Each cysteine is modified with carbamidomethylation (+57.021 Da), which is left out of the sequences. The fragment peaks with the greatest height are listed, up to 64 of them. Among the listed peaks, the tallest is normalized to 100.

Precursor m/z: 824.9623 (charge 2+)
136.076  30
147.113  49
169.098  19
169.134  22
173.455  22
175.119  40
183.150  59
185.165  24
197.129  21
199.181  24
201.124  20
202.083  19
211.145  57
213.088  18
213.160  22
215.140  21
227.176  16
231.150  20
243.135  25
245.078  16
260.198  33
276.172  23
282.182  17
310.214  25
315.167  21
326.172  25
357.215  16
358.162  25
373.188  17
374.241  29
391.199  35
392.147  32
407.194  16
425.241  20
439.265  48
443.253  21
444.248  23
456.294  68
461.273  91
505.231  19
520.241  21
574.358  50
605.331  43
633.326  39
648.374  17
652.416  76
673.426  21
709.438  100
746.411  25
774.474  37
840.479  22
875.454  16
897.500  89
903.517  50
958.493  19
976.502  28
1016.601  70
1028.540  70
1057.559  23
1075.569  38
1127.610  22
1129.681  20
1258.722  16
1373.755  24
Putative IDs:
1) KFDEIIETVISNLK - 99%
Theoretical neutral mass: 1647.9083 Da
Error: +1.0 ppm
Explained intensity: 47%
Taxon: Fusobacterium nucleatum
Observed mass: 1647.910 Da
Residues the ladder does not order: K1-F2
Assigned peaks:
461.27 → y4
1016.60 → y9
903.52 → y8
574.36 → y5
147.11 → y1
605.33 → a5
633.33 → b5
1075.57 → b9
774.47 → y7
391.20 → b3
260.20 → y2
392.15 → internal FDE
374.24 → y3
976.50 → b8
746.41 → b6
358.16 → internal DEI
1373.76 → y12
444.25 → y4-NH3
276.17 → b2
1057.56 → b9-H2O
673.43 → y6
315.17 → internal ISN
443.25 → internal IETV
520.24 → b4
1129.68 → y10
505.23 → internal FDEI
958.49 → b8-H2O
373.19 → b3-H2O
357.22 → y3-NH3
875.45 → b7
1258.72 → y11

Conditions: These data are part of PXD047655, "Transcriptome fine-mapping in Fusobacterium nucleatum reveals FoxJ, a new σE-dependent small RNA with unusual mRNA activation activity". The material is from Fusobacterium nucleatum subsp. nucleatum ATCC 23726. Recorded for this sample: strain: ATCC 23726; material: cells; genome: NZ_CP028109.1. Protease used: trypsin. Spectra were recorded on Orbitrap Fusion using HCD fragmentation.